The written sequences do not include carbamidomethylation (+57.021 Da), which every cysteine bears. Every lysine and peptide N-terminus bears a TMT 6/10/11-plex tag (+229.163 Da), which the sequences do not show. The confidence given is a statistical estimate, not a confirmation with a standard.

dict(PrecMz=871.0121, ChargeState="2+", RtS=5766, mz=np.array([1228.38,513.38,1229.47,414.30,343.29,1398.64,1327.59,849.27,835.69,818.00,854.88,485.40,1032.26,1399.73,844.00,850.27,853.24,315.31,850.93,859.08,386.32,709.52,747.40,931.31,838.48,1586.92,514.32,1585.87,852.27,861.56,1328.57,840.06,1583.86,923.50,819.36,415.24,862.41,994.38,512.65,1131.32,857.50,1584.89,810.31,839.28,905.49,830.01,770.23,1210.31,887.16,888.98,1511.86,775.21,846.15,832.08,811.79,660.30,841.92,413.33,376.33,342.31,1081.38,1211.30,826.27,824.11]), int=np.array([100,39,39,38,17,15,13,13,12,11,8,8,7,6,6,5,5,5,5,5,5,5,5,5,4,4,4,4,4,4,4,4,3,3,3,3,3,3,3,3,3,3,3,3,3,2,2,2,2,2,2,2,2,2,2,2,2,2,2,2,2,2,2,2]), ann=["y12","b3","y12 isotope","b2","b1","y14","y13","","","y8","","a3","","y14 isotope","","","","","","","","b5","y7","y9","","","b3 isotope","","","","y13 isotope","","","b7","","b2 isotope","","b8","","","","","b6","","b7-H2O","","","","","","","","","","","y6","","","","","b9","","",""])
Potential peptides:
1. LAVPVTLASQQAGTR (confident)
PTMs: only the fixed ones
Monoisotopic mass: 1740.0097 Da
Protein match: AT-rich interactive domain-containing protein 3B (ARID3B, Q8IVW6)
Location: 403-417
Organism: Homo sapiens

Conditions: Sample species: Homo sapiens. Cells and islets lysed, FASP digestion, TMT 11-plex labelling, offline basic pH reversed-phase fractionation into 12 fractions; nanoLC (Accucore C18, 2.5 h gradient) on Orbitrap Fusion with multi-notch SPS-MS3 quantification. Experimental condition: run type: fraction series; material: hiPSC-derived pancreatic endocrine cells and adult pancreatic islets (mixed in TMT pool); extract: basic pH reversed-phase peptide fraction. The peptides result from digestion with trypsin. Which instrument and fragmentation? Orbitrap Fusion and CID. Fragment m/z values are accurate only to about 0.5.